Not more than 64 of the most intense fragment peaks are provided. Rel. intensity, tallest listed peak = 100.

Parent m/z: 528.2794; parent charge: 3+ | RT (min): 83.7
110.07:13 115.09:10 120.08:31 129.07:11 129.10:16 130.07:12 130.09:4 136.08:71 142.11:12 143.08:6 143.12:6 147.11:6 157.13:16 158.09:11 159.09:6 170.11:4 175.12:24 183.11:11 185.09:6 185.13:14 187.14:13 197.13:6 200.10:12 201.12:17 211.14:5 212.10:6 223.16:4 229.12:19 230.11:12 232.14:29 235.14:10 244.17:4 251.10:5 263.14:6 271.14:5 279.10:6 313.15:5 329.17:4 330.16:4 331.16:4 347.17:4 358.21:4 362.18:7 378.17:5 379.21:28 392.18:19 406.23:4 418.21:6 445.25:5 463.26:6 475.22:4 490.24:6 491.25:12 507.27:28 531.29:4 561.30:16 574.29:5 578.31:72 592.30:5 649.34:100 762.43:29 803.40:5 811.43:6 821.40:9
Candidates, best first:
1. LDYVTTQIAAQFGR | 99%
Mods: none | Molecular formula: C71H111N19O22 | Monoisotopic mass: 1581.8151 Da | Share of listed intensity explained: 78% | Cleavages seen: 11 of 13 | From protein: Ubiquinone biosynthesis O-methyltransferase (ubiG, A1B582) | Position in protein: 53-66 | Organism: Paracoccus denitrificans
Identified fragments: {"115.09": "internal AA-CO", "120.08": "Imm-F", "136.08": "Imm-Y", "143.08": "internal AA", "157.13": "internal IA-CO", "158.09": "y1-NH3", "175.12": "y1", "185.13": "internal IA", "200.10": "internal AQ", "201.12": "a2", "212.10": "internal TQ-H2O", "229.12": "b2", "230.11": "internal TQ", "232.14": "y2", "235.14": "internal YV-CO", "251.10": "internal DY-CO", "263.14": "internal YV", "271.14": "internal AAQ", "279.10": "internal DY", "313.15": "internal TTQ-H2O", "331.16": "internal TTQ", "347.17": "internal AQF", "362.18": "y3-NH3", "378.17": "internal DYV", "379.21": "y3", "392.18": "b3", "418.21": "internal AAQF", "463.26": "a4", "490.24": "y4-NH3", "491.25": "b4", "507.27": "y4", "574.29": "b5-H2O", "578.31": "y5", "592.30": "b5", "649.34": "y6", "762.43": "y7", "803.40": "b7-H2O", "821.40": "b7"}

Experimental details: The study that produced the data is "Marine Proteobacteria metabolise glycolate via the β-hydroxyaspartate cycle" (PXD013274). The material is from Paracoccus denitrificans PD1222. Digested with trypsin. The peptides were measured on Q Exactive.